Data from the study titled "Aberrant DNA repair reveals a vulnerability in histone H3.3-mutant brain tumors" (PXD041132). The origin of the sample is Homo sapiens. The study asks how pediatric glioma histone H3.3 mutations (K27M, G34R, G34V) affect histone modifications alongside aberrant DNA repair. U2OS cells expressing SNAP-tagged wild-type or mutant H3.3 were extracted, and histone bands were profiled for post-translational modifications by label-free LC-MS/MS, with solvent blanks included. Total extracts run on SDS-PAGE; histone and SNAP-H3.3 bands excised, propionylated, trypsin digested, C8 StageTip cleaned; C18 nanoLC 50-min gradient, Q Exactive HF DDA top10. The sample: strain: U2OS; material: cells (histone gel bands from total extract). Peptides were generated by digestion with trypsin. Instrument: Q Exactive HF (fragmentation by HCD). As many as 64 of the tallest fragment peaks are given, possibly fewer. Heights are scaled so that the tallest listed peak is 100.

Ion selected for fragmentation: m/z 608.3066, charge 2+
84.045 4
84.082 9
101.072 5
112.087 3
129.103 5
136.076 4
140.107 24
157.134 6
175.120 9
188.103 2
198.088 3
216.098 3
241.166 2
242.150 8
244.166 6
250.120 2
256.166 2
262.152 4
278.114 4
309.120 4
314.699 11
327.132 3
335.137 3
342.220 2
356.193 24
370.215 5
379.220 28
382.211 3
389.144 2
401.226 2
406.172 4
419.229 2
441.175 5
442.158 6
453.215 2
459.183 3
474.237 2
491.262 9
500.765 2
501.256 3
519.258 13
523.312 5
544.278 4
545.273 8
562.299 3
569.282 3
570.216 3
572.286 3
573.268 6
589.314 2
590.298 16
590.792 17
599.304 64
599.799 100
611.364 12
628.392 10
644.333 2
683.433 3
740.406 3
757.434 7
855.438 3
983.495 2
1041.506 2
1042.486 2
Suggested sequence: QSQDEPLRSR
Match probability: 99%
Alternative assignments: none in contention
PTMs: none; Chemical formula: C48H82N18O19; Theoretical neutral mass: 1214.6004 Da; Precursor error: -1.4 ppm; Share of listed intensity explained: 59%; From protein: TAR DNA-binding protein 43 (TARDBP, Q13148); Residues: 182-191; Protein's organism: Homo sapiens
Ion assignments:
84.045 → immonium E-H2O
101.072 → a1
112.087 → immonium R-NH3
175.120 → y1
188.103 → a2
198.088 → b2-H2O
216.098 → b2
262.152 → y2
314.699 → y5^2+
327.132 → b3-NH3
370.215 → y6-H2O^2+
379.220 → y6^2+
401.226 → y3-NH3
441.175 → b4-H2O
442.158 → b4-NH3
459.183 → b4
500.765 → y8^2+
544.278 → y9^2+
570.216 → b5-H2O
599.304 → precursor-H2O^2+
599.799 → precursor-NH3^2+
611.364 → y5-NH3
628.392 → y5
740.406 → y6-NH3
757.434 → y6
855.438 → y7-NH3
983.495 → y8-NH3
1041.506 → b9